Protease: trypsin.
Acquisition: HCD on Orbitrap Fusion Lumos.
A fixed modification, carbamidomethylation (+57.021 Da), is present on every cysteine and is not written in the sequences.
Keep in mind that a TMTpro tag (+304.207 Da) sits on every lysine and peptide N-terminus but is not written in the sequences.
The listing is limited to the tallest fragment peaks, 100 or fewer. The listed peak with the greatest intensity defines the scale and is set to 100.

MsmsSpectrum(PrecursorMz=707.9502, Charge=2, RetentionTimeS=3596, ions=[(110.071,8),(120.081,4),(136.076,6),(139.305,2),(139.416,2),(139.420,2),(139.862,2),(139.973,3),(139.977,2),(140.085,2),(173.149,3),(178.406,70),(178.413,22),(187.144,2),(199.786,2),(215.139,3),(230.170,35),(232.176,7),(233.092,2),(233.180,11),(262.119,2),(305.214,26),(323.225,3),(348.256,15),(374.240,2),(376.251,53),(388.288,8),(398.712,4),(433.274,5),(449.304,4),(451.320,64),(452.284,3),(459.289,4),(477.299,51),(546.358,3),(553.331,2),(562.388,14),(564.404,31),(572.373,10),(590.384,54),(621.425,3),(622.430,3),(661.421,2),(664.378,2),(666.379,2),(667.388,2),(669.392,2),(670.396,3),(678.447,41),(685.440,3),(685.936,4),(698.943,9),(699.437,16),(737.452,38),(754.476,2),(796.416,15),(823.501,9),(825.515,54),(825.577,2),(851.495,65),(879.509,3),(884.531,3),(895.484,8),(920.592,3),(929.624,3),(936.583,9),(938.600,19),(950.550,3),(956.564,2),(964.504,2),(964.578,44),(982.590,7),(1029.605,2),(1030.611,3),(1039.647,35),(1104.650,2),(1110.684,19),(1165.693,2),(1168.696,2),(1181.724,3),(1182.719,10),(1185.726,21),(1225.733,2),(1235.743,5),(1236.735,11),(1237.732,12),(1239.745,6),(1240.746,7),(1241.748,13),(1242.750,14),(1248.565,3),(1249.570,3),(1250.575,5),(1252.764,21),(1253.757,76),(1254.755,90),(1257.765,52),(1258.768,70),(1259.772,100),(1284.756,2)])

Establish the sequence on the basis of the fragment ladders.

Taking the precursor at m/z 707.9502 with its charge of 2+, we get a neutral mass of 1413.886 Da.

Series: y; read from: C-terminus; start: water plus a proton (19.018):
y1 451.320: +432.302 = K(+304.21)
y2 564.404: +113.084 = L/I
y3 678.447: +114.043 = N
y4 825.515: +147.068 = F
y5 938.600: +113.085 = L/I
y6 1039.647: +101.047 = T
Subtracting the last y ion from MH+: 375.25 = A with the terminal +304.21

Start at 1.007 (a proton) and follow the b series from the N-terminus:
b1 376.251: +375.244 = A with the terminal +304.21
b2 477.299: +101.048 = T
b3 590.384: +113.085 = L/I
b4 737.452: +147.068 = F
b5 851.495: +114.043 = N
b6 964.578: +113.083 = L/I
End of the b ladder to MH+ - H2O: 432.30 = K(+304.21)

The sequence assigned to this spectrum is ATIFNLK, and its computed mass is 1413.884 Da. The ladders do not distinguish L from I.

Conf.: very strong
Annotation:
- y(1) +K, 451.320
- y(2) +L, 564.404
- y(3) +N, 678.447
- y(4) +F, 825.515
- y(5) +I, 938.600
- y(6) +T, 1039.647
- b(1) +A, 376.251
- b(2) +T, 477.299
- b(3) +I, 590.384
- b(4) +F, 737.452
- b(5) +N, 851.495
- b(6) +L, 964.578
- y(3)-NH3, 661.421
- b(2)-H2O, 459.289
- b(3)-H2O, 572.373
- a(1), 348.256
- a(2), 449.304
- a(3), 562.388
- a(5), 823.501
- a(6), 936.583
- prec-H2O^2, 698.943
- prec-NH3^2, 699.437
- internal-TI-CO, 187.144
- internal-TI, 215.139
- internal-FN, 262.119
- imm(F), 120.081
- tag ion, 305.214